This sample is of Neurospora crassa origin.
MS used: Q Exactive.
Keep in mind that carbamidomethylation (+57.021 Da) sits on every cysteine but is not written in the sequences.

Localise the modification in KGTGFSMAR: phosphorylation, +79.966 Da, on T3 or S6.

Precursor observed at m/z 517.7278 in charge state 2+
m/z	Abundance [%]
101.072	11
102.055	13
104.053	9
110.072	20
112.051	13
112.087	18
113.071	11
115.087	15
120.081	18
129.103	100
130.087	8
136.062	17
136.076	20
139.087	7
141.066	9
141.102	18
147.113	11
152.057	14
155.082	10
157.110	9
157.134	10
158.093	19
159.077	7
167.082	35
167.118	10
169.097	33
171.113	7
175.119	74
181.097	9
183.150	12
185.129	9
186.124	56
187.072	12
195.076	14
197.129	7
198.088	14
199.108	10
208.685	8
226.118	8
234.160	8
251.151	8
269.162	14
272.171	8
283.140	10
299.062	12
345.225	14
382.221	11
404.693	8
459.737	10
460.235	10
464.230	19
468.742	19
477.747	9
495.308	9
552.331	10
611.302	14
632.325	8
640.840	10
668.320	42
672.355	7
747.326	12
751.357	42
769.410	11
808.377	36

Answer: T3 (KGT[Phospho]GFSMAR). The fragment evidence, y4 at 464.230, y5 at 611.302 and y6 at 668.320, agrees with T3 but not with S6.

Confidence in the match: firm, 99%
Marked peaks: {"175.119": "y1", "464.230": "y4", "611.302": "y5", "668.320": "y6", "186.124": "b2", "157.110": "y1-H2O", "158.093": "y1-NH3", "751.357": "y7-H3PO4", "808.377": "y8-H3PO4", "404.693": "y8-H3PO4^2", "169.097": "b2-NH3", "269.162": "b3-H3PO4", "468.742": "prec-H3PO4^2", "104.053": "immonium M", "112.087": "immonium R-NH3", "120.081": "immonium F"}